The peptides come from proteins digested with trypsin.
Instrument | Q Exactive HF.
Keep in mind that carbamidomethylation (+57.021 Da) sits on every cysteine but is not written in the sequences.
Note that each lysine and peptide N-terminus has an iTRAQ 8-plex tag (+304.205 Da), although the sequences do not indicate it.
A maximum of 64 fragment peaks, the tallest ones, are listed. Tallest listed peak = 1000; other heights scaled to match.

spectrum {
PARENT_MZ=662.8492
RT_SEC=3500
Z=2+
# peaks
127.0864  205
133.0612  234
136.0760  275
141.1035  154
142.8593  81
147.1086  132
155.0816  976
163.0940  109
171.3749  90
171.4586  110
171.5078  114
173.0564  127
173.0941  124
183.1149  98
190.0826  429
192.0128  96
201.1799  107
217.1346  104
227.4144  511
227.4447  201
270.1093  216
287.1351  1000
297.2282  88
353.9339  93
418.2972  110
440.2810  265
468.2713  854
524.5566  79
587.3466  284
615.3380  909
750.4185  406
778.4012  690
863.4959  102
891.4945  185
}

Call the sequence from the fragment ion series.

Charge 2+ and m/z 662.8492 put the neutral mass of the precursor at 1323.684 Da.

y series | from C-terminus | start H2O + H+ (19.018):
y1 133.0612: +114.0434 = N
y2 190.0826: +57.0214 = G
y3 287.1351: +97.0525 = P
Spacing between the final y ion and MH+: 1037.56 = an open gap

b ladder, read from the N-terminal end, beginning with a proton (1.007):
b1 468.2713: +467.2640 = Y with the terminal +304.21
b2 615.3380: +147.0667 = F
b3 778.4012: +163.0632 = Y
b4 891.4945: +113.0933 = L/I

From b 891.4945, y 287.1351 and the neutral mass: 147.07 = F

For the matched peptide, YFYLFPGN, the calculated mass is 1323.681 Da. The ladders do not distinguish L from I.

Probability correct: 99%
Peak identities:
y1 133.0612
y2 190.0826
y3 287.1351
b1 468.2713
b2 615.3380
b3 778.4012
b4 891.4945
y2-NH3 173.0564
y3-NH3 270.1093
a1 440.2810
a2 587.3466
a3 750.4185
a4 863.4959
internal PG-CO 127.0864
internal PG 155.0816
immonium Y 136.0760